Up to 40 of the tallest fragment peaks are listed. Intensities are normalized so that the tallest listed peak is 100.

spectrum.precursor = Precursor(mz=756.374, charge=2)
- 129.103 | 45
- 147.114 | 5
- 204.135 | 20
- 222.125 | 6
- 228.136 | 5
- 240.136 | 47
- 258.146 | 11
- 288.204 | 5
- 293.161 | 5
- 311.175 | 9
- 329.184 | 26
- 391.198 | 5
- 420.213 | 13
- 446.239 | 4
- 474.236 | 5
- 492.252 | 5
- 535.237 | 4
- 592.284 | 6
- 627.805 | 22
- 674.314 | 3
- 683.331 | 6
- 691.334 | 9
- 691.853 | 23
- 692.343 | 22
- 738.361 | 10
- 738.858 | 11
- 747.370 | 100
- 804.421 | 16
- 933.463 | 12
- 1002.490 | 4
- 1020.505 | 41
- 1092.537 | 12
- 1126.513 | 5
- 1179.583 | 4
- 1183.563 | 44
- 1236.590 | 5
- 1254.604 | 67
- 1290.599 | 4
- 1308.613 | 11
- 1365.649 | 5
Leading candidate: EKAYSEIRDSEGK
Confidence in the match: 99%
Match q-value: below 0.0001 | Protein match: DNA-directed RNA polymerase subunit beta (rpoB, A0A4P6HLU9) | Protein positions: 248-260 | Observed mass: 1510.733 Da | Order taken from the database: none
Peak labels: y1-H2O+ = 129.103 | y1+ = 147.114 | y2+ = 204.135 | b2-H2O+ = 240.136 | b2+ = 258.146 | b3-H2O+ = 311.175 | b3+ = 329.184 | y4+ = 420.213 | b4-H2O+ = 474.236 | b4+ = 492.252 | y5+ = 535.237 | y10++ = 592.284 | y11++ = 627.805 | y6-NH3+ = 674.314 | b12++ = 683.331 | y6+ = 691.334 | y12++ = 691.853 | prec-H2O++ = 747.370 | y7+ = 804.421 | y8+ = 933.463 | y9-H2O+ = 1002.490 | y9+ = 1020.505 | b9+ = 1092.537 | b10+ = 1179.583 | y10+ = 1183.563 | y11-H2O+ = 1236.590 | y11+ = 1254.604 | b11-H2O+ = 1290.599 | b11+ = 1308.613 | b12+ = 1365.649

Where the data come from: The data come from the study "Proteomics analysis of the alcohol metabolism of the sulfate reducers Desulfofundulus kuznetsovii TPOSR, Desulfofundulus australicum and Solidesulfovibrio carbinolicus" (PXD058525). Conditions of this sample: material: cells; genotype: wild type; treatment: electron donor: ethanol; dose: 20 mM; medium: sulfate basal medium with cobalt and vitamin B12; time: mid-exponential phase. Proteolysis was carried out with trypsin. Spectra were recorded on Orbitrap Exploris 480 using HCD fragmentation.